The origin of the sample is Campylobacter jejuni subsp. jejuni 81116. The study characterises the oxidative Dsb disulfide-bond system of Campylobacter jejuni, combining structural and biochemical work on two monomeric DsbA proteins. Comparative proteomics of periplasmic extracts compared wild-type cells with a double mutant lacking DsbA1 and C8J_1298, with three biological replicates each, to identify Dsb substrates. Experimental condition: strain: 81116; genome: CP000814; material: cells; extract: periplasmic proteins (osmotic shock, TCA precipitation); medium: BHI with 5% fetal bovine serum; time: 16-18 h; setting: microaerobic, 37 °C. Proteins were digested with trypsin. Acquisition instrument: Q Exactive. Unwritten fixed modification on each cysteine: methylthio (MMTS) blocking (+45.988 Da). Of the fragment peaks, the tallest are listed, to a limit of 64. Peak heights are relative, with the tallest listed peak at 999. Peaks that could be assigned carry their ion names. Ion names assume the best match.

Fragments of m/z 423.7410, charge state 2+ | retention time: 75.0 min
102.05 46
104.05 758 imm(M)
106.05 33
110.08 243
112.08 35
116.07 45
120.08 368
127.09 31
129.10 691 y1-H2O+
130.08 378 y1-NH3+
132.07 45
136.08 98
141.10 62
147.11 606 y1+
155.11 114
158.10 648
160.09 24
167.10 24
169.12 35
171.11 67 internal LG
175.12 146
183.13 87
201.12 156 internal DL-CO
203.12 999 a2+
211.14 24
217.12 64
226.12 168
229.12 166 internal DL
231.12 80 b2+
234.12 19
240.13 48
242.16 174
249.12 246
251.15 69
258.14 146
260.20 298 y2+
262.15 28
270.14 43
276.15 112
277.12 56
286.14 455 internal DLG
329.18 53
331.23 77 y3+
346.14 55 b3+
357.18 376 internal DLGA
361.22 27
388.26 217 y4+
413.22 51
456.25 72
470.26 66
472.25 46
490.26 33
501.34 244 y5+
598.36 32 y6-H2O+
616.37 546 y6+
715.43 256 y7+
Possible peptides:
1. MVDLGALK (confidence 99%)
Molecular formula: C37H67N9O11S | Backbone bonds with an ion: 7 of 7 | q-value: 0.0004 | Neutral mass: 845.467 Da | Residues whose order the peaks leave open: none